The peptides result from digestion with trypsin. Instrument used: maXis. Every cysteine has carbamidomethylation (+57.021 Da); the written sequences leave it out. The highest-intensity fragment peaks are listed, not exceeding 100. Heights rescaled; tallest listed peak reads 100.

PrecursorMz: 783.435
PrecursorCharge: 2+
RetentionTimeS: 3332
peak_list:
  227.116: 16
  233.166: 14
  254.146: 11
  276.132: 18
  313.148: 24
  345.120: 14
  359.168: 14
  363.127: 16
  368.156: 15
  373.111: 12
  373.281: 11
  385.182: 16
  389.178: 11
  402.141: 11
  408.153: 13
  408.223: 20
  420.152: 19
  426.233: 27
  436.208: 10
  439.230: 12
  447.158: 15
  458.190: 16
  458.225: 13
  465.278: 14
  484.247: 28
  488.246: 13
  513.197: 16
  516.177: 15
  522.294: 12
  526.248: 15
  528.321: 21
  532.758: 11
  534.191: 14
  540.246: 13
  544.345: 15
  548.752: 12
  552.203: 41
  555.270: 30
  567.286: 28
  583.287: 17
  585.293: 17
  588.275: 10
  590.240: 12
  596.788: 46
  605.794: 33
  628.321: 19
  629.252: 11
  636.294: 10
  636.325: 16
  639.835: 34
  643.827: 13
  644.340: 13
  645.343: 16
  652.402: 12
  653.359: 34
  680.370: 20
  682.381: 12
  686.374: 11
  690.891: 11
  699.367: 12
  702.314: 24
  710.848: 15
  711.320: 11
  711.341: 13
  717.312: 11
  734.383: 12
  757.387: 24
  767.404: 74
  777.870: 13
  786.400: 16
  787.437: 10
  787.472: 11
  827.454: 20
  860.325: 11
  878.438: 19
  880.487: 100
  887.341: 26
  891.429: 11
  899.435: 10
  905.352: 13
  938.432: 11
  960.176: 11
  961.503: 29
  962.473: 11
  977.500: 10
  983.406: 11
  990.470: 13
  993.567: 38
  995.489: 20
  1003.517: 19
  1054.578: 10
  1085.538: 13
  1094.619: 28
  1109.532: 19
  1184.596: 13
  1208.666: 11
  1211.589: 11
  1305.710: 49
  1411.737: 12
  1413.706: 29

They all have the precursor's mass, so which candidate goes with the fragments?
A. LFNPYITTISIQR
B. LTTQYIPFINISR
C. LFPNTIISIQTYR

LFPNTIISIQTYR, candidate C. Number of matched b and y ions: 3 for A, 0 for B and 11 for C.

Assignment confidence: 99%
Annotated peaks: y(3) at 439.230 | y(4) at 567.286 | y(5) at 680.370 | y(6) at 767.404 | y(7) at 880.487 | y(8) at 993.567 | y(9) at 1094.619 | y(10) at 1208.666 | y(11) at 1305.710 | y(11)^2+ at 653.359 | b(6) at 686.374 | a(2) at 233.166 | internal PNT at 313.148 | internal FPN at 359.168 | internal PNTI at 426.233